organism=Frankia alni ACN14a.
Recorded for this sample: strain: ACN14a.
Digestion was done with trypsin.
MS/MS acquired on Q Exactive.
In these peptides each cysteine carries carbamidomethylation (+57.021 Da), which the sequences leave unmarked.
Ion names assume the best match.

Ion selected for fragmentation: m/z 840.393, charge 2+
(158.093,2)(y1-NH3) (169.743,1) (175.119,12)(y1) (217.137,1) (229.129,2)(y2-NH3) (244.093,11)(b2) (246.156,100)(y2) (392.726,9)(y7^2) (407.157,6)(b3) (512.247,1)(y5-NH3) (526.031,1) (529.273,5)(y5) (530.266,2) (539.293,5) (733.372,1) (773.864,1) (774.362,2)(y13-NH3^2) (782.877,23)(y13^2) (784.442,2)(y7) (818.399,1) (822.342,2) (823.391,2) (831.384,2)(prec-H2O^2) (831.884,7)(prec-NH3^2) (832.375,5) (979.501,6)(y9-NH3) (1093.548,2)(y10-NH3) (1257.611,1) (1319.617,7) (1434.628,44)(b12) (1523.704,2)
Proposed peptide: DQYYNPDRVPADAR
Assignment confidence: 99%
PTMs: none; Formula: C72H106N22O25; Calculated mass: 1678.7699 Da; Share of listed intensity explained: 88%; Bonds covered: 7 of 13; Neutral mass: 1678.771 Da; Residues the ladder does not order: Y4-D7, R8-V9, P10-D12